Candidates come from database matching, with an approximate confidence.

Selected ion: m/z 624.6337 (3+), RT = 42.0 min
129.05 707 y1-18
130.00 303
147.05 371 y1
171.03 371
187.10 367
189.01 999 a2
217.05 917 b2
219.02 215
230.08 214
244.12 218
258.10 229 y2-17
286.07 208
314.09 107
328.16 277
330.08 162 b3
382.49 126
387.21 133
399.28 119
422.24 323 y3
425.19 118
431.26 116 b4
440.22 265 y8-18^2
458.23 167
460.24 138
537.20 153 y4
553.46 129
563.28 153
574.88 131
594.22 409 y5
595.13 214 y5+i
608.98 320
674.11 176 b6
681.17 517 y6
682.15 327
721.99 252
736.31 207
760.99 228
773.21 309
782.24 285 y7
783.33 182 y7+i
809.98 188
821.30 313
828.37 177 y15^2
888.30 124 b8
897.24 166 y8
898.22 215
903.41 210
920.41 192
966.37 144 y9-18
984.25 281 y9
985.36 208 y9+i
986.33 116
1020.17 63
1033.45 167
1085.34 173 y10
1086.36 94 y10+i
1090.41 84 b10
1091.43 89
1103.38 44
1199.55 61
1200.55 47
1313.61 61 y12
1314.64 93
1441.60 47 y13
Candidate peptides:
- SELTKDLTSDTSGDFQK (confidence 99%)
Calculated monoisotopic mass: 1870.8796 Da; Mass error: -0.2 ppm; Explained intensity: 52%; Precursor neutral mass: 1870.879 Da; Residues the ladder does not order: S1-E2, F15-Q16

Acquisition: Source organism: Xenopus laevis. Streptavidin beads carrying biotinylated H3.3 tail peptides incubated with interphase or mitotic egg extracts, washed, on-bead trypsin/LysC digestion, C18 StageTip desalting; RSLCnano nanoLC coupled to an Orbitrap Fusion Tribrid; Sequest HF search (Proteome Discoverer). Recorded for this sample: material: egg extract; extract: biotinylated H3.3 N-terminal tail peptide pull-down, streptavidin beads. Digested with trypsin. The fragmentation method was HCD. The fragment scans are low resolution (about ±0.5 m/z).